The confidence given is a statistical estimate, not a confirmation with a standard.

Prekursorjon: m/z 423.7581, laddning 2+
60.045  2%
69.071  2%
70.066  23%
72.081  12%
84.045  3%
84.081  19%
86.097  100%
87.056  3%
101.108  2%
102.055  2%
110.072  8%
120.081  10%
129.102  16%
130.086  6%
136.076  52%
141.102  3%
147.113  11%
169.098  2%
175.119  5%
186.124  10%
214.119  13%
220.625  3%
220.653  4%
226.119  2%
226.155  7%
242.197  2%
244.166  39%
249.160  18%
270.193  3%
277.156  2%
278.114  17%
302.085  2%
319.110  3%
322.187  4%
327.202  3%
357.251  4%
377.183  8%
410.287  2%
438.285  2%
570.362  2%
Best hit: LYNVLPK, highly likely
Mods: none; Calculated monoisotopic mass: 845.5011 Da; Mass error: +0.7 ppm; Intensity explained: 85%; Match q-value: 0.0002; Taxon: Plasmodium falciparum
Peak identities:
147.11 → y1+ +K
244.17 → y2+ +P
357.25 → y3+ +L
570.36 → y5+ +NV
277.16 → b2+ +LY
129.10 → y1-H2O+
130.09 → y1-NH3+
226.16 → y2-H2O+
249.16 → a2+
186.12 → internal NV-CO
214.12 → internal NV
278.11 → internal YN
327.20 → internal NVL
377.18 → internal YNV
70.07 → P immonium
72.08 → V immonium
84.08 → K-NH3 immonium
86.10 → L/I immonium
87.06 → N immonium
101.11 → K immonium
136.08 → Y immonium

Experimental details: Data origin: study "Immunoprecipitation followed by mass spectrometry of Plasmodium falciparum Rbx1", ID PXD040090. The sample was taken from Plasmodium falciparum 3D7. Conditions of this sample: genotype: episomal PfRbx1-myc expression; treatment: Myc-Trap immunoprecipitation; extract: anti-Myc immunoprecipitate eluate. Digestion was done with trypsin. Spectra were recorded on Q Exactive HF using HCD fragmentation.